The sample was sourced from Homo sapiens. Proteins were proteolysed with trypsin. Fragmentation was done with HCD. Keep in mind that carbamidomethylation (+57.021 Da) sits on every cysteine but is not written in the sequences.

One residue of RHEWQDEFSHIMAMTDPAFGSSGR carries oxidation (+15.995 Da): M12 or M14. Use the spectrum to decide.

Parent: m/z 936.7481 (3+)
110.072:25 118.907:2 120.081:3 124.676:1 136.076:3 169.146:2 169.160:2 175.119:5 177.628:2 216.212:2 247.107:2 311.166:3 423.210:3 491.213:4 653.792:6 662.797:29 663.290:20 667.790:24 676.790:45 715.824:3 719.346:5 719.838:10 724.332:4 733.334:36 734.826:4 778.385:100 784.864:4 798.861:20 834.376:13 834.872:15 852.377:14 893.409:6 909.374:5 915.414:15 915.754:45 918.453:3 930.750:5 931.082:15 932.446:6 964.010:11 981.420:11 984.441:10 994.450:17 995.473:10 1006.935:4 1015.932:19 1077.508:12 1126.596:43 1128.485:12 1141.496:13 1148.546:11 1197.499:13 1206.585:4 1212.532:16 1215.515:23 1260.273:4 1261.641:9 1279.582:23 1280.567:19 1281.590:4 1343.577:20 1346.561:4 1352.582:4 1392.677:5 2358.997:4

With the modification at M14, the peptide reads RHEWQDEFSHIMAM(+15.99)TDPAFGSSGR. M14 fits b12²⁺ at 798.861, y11 at 1141.496 and y12 at 1212.532; the alternative, M12, fails to.

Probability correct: 99%
Peak identities: y1 175.12; y8 778.39; y9 893.41; y10 994.45; y11 1141.50; y12 1212.53; y13 1343.58; b3 423.21; b6 852.38; b7 981.42; b7²⁺ 491.21; b8 1128.49; b9 1215.52; b10 1352.58; b10²⁺ 676.79; b11²⁺ 733.33; b12²⁺ 798.86; b13²⁺ 834.38; b16²⁺ 1015.93; y13-CH4SO 1279.58; y13-H2O²⁺ 663.29; y14-H2O²⁺ 719.84; b5-H2O 719.35; b9-H2O 1197.50; b10-H2O²⁺ 667.79; b11-H2O²⁺ 724.33; b16-H2O²⁺ 1006.94; precursor-CH4SO³⁺ 915.41; precursor-H2O³⁺ 930.75; precursor-NH3³⁺ 931.08; Imm-H 110.07; Imm-F 120.08; b13²⁺ isotope 834.87; precursor-CH4SO³⁺ isotope 915.75